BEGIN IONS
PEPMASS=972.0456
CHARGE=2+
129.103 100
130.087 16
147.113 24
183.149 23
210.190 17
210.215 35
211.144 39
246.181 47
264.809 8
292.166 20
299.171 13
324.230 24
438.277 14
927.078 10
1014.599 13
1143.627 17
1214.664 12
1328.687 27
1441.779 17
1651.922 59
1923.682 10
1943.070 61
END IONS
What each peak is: 147.11 = y1; 246.18 = y2; 1143.63 = y10; 1214.66 = y11; 1441.78 = y13; 1651.92 = y15; 292.17 = b2; 129.10 = y1-H2O; 130.09 = y1-NH3; 183.15 = internal PL-CO; 211.14 = internal PL; 299.17 = internal LNA; 324.23 = internal PLL
Likeliest peptide: KYPLLNAEIQGDELIVK
Probability correct: 0.99
Matched intensity: 68%; Bonds covered: 6 of 16; Order not fixed by the main ion series: K1-Y2, P3-L4, L5-N6, E8-I15

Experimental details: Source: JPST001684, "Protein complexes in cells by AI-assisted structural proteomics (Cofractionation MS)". The sample was prepared from Bacillus subtilis subsp. subtilis str. 168. Sample details: strain: 168. Proteins were subjected to digestion with trypsin. The instrument in this experiment was Q Exactive.